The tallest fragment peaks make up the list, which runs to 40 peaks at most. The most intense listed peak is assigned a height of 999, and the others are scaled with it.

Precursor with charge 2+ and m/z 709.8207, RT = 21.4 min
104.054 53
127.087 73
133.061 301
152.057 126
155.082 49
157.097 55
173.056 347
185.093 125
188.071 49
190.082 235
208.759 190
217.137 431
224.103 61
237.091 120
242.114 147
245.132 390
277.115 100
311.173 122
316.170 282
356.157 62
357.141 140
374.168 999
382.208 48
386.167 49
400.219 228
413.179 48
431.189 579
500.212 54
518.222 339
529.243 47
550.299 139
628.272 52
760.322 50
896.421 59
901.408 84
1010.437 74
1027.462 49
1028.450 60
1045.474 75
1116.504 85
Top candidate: MLASQQNQSGPSGN
Match confidence: firm
Lower-ranked matches: none
Elemental formula: C55H91N19O23S; Calculated mass: 1417.6256 Da; Mass error: +0.9 ppm; Matched intensity: 82%; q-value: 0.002; Protein: TAR DNA-binding protein 43 (TARDBP, Q13148); Protein positions: 339-352; Precursor neutral mass: 1417.627 Da; Residues the ladder does not order: M1-L2, S4-Q6, N7-Q8
Marked peaks: 104.05 immonium M, 127.09 int. GP-CO, 133.06 y1, 155.08 int. GP, 157.10 int. PS-CO, 173.06 y2-NH3, 185.09 int. PS, 190.08 y2, 217.14 a2, 224.10 int. SGP-H2O, 242.11 int. SGP, 245.13 b2, 277.12 y3, 316.17 b3, 356.16 y4-H2O, 357.14 y4-NH3, 374.17 y4, 400.22 int. LASQ, 413.18 y5-H2O, 431.19 y5, 500.21 y6-H2O, 518.22 y6, 628.27 y7-H2O, 760.32 y8, 1027.46 b10-H2O, 1028.45 b10-NH3, 1045.47 b10

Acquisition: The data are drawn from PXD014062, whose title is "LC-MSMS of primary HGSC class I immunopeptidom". Sample from Homo sapiens. Sample conditions: material: ovarian tumor tissue; clinical group: high-grade serous ovarian carcinoma; extract: MHC class I immunoprecipitated peptides (W6/32). The peptides went into the measurement without being digested by a protease. MS instrument: Q Exactive HF.